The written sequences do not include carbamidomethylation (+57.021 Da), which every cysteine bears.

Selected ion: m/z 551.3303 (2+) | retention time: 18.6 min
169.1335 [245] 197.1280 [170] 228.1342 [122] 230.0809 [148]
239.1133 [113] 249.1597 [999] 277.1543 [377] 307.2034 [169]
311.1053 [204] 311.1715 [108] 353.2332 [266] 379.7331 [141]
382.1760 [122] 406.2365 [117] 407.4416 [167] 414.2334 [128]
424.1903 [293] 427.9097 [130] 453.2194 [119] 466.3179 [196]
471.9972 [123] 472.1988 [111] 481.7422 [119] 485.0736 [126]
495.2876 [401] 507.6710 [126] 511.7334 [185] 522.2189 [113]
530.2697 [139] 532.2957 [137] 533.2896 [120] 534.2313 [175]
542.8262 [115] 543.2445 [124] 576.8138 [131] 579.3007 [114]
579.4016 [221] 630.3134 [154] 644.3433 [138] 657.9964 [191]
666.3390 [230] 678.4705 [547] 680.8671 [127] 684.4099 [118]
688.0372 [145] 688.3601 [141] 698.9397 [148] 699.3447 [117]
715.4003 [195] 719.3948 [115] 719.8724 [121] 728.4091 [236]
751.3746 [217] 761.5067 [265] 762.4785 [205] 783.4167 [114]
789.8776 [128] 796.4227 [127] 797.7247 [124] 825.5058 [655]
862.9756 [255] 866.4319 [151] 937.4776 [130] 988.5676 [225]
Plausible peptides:
#1 LYM[+15.9949]VLITTK[+4.0251] [secure, 99%]
Chemical formula: C51H84[2H]4N10O14S | Calculated mass: 1100.6453 Da | Precursor mass error: +0.7 ppm | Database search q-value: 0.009 | Protein: Coatomer subunit delta (ARCN1, P48444) | Residues: 64-72 | Protein's organism: Homo sapiens | Residues whose order the peaks leave open: T7-K9
Fragment ions: a2 (249.1597), b2 (277.1543), y3 (353.2332), b3 (424.1903), y4 (466.3179), y5 (579.4016), y6 (678.4705), y7-CH4SO (761.5067), y7 (825.5058), y8 (988.5676)

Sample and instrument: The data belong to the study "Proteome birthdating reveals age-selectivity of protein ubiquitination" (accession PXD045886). organism=Homo sapiens. Recorded for this sample: treatment: vehicle (DMSO). Digest: trypsin. MS instrument: Orbitrap Fusion Lumos | fragmentation: HCD.